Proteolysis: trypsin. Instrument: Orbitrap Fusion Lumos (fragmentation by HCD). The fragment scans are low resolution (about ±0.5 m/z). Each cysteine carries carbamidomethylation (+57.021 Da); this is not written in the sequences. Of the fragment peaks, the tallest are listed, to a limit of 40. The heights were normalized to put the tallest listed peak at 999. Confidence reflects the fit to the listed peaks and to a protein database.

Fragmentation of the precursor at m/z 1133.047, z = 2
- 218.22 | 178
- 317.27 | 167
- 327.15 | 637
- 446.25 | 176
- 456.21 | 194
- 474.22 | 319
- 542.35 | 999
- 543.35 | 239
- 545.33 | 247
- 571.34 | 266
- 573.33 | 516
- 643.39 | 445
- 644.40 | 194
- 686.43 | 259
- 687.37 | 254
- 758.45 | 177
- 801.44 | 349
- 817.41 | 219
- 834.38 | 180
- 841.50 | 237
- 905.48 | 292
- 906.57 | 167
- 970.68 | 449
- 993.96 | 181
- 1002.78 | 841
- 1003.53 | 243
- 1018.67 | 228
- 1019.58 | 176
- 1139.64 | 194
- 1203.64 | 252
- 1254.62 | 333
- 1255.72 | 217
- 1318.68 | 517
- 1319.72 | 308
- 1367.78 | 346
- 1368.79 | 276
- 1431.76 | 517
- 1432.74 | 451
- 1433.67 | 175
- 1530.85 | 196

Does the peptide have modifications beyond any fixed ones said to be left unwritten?
Yes, this peptide carries oxidation on M14.

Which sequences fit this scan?
1) FNPGGDFVIDNAIM(ox)DTPQVAK [99%]

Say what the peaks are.
218.22: y2, 317.27: y3, 456.21: b5-NH3, 542.35: y5, 543.35: y5 iso1, 545.33: y10 2+, 571.34: b6-NH3, 643.39: y6, 644.40: y6 iso1, 758.45: y7, 817.41: b8-NH3, 834.38: b8, 905.48: y8, 906.57: y8 iso1, 1002.78: y19 2+, 1018.67: y9, 1019.58: y9 iso1, 1203.64: y11, 1318.68: y12, 1319.72: y12 iso1, 1431.76: y13, 1432.74: y13 iso1, 1530.85: y14

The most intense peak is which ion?
m/z 542.35 is labelled y5, which refers to the last 5 residues (PQVAK), charge 1+.